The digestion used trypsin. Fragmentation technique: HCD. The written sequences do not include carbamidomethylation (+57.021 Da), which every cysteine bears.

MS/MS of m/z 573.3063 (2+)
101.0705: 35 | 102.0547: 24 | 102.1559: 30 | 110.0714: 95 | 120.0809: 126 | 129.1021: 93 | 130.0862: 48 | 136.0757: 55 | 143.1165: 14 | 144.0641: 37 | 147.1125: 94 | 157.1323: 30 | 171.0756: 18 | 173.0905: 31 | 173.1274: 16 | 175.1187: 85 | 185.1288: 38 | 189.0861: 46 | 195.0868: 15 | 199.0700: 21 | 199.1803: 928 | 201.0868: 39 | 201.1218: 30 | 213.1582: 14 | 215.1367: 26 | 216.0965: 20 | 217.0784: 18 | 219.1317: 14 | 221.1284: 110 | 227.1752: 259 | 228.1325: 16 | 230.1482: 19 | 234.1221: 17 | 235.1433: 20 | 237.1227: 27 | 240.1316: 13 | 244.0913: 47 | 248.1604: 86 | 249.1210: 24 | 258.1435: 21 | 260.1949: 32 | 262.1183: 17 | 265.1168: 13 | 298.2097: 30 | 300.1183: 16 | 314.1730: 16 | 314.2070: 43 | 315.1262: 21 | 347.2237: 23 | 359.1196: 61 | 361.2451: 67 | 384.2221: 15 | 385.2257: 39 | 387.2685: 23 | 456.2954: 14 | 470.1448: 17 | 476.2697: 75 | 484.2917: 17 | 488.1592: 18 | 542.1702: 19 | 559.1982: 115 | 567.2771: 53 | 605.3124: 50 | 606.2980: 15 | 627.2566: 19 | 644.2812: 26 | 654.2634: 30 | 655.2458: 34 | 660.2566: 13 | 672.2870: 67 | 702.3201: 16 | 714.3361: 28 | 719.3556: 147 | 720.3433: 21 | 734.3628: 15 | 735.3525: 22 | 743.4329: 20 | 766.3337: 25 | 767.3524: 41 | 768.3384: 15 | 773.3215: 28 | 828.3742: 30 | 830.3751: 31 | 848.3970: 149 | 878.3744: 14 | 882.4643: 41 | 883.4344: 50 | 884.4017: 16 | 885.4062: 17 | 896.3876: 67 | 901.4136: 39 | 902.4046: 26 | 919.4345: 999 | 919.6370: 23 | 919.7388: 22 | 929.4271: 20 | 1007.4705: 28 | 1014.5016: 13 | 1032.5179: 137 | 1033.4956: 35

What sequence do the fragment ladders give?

Precursor: m/z 573.3063; charge: 2+; neutral mass: 1144.598 Da.

y-ion ladder, read starting at the C-terminus, from H2O plus a proton (19.018):
y1 147.1125: +128.0947 = K
y2 248.1604: +101.0479 = T
y3 361.2451: +113.0847 = L/I
y4 476.2697: +115.0246 = D
y5 605.3124: +129.0427 = E
y6 719.3556: +114.0432 = N
y7 848.3970: +129.0414 = E
y8 919.4345: +71.0375 = A
y9 1032.5179: +113.0834 = L/I
The last y ion falls 113.09 short of MH+, which corresponds to L/I

b series from the N-terminal end, starting value H+ (1.007):
b2 227.1752: +226.1679 = perhaps L/I + L/I
b3 298.2097: +71.0345 = A

This spectrum was matched to IIAENEDITK, which has a computed mass of 1144.598 Da. Caveat: nothing in these steps tells L from I.

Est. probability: 99%
Peak identities:
102.05 immonium E
129.10 y1-H2O
130.09 y1-NH3
147.11 y1
157.13 int IA-CO
173.09 int AE-CO
185.13 int IA
199.18 a2
201.09 int AE
215.14 int IT
216.10 int EN-CO
227.18 b2
230.15 y2-H2O
244.09 int EN
248.16 y2
298.21 b3
314.17 int IAE
359.12 int NED
361.25 y3
476.27 y4
488.16 int ENED
605.31 y5
719.36 y6
767.35 b7-H2O
768.34 b7-NH3
848.40 y7
902.40 y8-NH3
919.43 y8
1014.50 y9-H2O
1032.52 y9